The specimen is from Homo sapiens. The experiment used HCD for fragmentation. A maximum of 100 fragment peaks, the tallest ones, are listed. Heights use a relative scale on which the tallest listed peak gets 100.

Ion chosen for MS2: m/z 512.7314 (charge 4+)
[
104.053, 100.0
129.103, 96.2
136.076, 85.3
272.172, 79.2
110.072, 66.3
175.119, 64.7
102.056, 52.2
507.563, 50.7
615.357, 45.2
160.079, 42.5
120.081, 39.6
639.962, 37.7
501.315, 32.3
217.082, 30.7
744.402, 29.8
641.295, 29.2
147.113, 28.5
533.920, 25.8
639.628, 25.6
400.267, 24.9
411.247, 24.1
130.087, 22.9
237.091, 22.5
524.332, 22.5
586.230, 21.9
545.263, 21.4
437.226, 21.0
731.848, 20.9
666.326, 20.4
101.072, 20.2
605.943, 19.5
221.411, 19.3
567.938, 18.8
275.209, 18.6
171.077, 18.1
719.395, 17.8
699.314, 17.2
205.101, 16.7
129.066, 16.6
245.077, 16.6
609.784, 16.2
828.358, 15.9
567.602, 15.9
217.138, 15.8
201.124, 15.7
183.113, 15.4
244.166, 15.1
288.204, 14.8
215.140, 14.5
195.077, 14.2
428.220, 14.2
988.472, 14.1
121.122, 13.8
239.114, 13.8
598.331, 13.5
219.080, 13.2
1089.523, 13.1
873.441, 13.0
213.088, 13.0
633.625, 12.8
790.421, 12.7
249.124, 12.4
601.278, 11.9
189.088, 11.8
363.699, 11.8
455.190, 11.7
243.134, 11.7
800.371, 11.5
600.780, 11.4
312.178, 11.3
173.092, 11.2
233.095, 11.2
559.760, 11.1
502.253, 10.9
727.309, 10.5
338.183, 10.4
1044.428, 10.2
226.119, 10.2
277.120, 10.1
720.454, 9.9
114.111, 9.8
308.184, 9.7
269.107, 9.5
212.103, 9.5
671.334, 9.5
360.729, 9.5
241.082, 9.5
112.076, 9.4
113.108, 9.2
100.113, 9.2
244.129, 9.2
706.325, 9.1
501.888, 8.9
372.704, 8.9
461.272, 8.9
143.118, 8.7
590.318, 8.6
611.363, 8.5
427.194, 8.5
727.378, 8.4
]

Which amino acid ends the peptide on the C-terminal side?
Arginine, R.

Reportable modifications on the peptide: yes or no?
No.

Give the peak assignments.
104.05 -> imm M | 272.17 -> y2 | 110.07 -> imm H | 175.12 -> y1 | 102.06 -> imm E | 615.36 -> y5 | 639.96 -> y16+++ isotope | 501.32 -> y4 | 744.40 -> y6 | 533.92 -> y13+++ | 639.63 -> y16+++ | 400.27 -> y3 | 586.23 -> b5 | 545.26 -> y9++ | 437.23 -> y7++ | 731.85 -> y12++ | 666.33 -> y11++ | 605.94 -> y15+++ | 567.94 -> y14+++ isotope | 205.10 -> a2 | 609.78 -> y10++ | 567.60 -> y14+++ | 428.22 -> y7-H2O++ | 988.47 -> y8 | 598.33 -> y5-NH3 | 1089.52 -> y9 | 873.44 -> y7 | 601.28 -> y10-H2O++ isotope | 363.70 -> y6-H2O++ | 455.19 -> internal TDTH | 800.37 -> y13++ | 600.78 -> y10-H2O++ | 233.10 -> b2 | 308.18 -> y5++ | 372.70 -> y6++ | 727.38 -> y6-NH3

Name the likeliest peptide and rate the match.
MTDTHMLETDEENTKPR (99%)

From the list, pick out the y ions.
y1, y2, y3, y4, y5, y6, y7, y8, y9, y10, y11, y12, y13, y14, y15 and y16.

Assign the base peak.
The ion at m/z 104.053 is imm M, corresponding to the immonium ion of methionine.